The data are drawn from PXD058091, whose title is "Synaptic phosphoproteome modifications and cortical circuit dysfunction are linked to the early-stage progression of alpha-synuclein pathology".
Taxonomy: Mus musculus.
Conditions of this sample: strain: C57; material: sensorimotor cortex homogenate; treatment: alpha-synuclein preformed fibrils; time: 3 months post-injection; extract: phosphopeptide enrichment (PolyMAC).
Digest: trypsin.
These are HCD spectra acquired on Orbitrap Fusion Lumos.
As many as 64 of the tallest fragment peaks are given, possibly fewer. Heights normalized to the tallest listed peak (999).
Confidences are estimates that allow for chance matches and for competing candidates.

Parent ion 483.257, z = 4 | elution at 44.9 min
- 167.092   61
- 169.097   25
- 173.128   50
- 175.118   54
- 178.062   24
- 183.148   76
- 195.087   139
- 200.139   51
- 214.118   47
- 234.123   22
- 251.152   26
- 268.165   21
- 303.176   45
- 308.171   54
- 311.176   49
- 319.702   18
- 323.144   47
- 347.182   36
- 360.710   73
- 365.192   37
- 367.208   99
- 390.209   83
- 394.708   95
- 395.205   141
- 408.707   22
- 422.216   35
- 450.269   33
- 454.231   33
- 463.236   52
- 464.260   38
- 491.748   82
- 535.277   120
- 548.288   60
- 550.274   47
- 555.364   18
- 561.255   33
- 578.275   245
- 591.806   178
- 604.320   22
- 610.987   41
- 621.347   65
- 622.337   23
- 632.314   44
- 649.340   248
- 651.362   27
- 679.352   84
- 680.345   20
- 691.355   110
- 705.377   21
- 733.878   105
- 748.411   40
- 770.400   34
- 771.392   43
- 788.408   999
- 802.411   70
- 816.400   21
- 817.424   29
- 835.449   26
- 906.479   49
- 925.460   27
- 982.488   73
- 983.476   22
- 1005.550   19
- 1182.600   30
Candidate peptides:
1. VNIHGGAVSLGHPIGMSGAR	99%
Chemical formula: C82H136N28O24S
Theoretical neutral mass: 1929.0003 Da
Intensity explained: 80%
Backbone bonds with an ion: 16 of 19
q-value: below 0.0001
Protein: Acetyl-CoA acetyltransferase, mitochondrial (Acat1, Q8QZT1)
Residues: 371-390
Order taken from the database: G5-A7, G18-A19
Labelled peaks: 167.09 is internal HG-CO, 175.12 is y(1), 195.09 is internal HG, 214.12 is b(2), 251.15 is internal IH, 268.17 is internal PIG, 303.18 is y(3), 308.17 is internal IHG, 323.14 is internal HGGA, 365.19 is internal NIH, 390.21 is y(4), 394.71 is y(8) 2+, 395.21 is internal SLGH, 422.22 is internal NIHG, 454.23 is y(9)-H2O 2+, 463.24 is y(9) 2+, 464.26 is b(4), 491.75 is y(10) 2+, 535.28 is y(17) 3+, 548.29 is y(11) 2+, 561.26 is y(6)-NH3, 578.28 is y(6), 591.81 is y(12) 2+, 610.99 is y(19) 3+, 621.35 is a(7), 632.31 is b(7)-NH3, 649.34 is b(7), 691.36 is y(7), 705.38 is b(15) 2+, 733.88 is y(16) 2+, 748.41 is b(8), 770.40 is y(8)-H2O, 771.39 is y(8)-NH3, 788.41 is y(8), 802.41 is y(17) 2+, 817.42 is b(9)-H2O, 835.45 is b(9), 925.46 is y(9), 982.49 is y(10), 1005.55 is b(11), 1182.60 is y(12)